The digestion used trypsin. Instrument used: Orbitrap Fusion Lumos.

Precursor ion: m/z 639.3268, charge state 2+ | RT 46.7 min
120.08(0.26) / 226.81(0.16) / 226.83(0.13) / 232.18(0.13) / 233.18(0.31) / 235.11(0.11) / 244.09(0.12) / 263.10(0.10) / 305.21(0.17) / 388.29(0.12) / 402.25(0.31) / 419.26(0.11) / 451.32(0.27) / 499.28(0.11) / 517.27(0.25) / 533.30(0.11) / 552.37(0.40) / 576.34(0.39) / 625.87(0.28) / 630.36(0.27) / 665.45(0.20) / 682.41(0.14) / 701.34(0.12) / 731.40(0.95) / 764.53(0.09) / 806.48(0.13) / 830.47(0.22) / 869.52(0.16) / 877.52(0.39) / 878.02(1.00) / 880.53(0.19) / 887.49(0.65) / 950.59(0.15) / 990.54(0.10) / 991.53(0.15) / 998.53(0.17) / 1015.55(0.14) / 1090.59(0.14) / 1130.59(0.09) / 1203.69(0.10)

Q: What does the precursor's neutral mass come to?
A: With 1.00728 as the proton mass, (m/z − 1.00728) × 2 = 1276.639 Da.

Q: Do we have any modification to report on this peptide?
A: No, there is none to report.

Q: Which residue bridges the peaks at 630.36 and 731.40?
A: A gap of 101.04 fits threonine (T), residue mass 101.05.

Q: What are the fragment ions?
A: y3 +QVR (402.25); y4 +D (517.27); y5 +I (630.36); y6 +T (731.40); y7 +V (830.47); y8 +G (887.49); y9 +Q (1015.55); b2 +FD (263.10); y9-NH3 (998.53); y9-H2O++ (499.28); a2 (235.11); imm F (120.08)

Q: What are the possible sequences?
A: FDQGVTIDQVR
Probability: 99%
Not ruled out: -

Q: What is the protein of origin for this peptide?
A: Protein-export membrane protein SecF (secF, Q6MKZ3), residues 57 to 67.

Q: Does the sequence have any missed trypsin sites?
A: None present.

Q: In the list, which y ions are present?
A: y3, y4, y5, y6, y7, y8 and y9.